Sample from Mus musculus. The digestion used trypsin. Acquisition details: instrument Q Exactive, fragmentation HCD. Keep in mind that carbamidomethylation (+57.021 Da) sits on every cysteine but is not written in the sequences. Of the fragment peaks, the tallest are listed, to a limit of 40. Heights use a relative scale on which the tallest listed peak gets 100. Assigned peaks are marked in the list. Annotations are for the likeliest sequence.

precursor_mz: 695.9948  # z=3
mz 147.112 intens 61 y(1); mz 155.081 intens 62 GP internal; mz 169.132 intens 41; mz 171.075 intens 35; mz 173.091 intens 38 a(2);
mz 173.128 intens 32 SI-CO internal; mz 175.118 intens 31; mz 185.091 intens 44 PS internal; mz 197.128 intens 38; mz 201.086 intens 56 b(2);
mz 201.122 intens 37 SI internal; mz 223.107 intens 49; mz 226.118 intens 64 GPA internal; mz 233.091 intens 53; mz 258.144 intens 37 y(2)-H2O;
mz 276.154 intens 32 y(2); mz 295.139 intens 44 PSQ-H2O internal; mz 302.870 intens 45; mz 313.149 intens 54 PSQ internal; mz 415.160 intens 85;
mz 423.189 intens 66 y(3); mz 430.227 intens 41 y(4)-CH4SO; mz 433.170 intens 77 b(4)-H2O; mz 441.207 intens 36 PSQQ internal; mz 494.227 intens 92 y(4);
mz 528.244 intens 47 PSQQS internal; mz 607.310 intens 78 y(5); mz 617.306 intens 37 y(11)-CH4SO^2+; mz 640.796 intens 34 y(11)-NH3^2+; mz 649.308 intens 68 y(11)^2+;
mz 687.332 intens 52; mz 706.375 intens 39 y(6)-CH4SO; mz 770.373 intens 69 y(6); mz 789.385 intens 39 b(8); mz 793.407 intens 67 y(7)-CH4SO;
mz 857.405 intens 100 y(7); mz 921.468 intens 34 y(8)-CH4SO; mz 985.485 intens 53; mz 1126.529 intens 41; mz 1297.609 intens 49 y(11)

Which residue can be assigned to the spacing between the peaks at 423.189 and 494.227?
The two peaks differ by 71.038; this matches alanine (A), residue mass 71.037.

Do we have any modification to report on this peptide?
Yes - oxidation on M17.

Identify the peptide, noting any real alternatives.
EAYSIGPAPSQQSYLAM[Oxidation]EK, high, 99%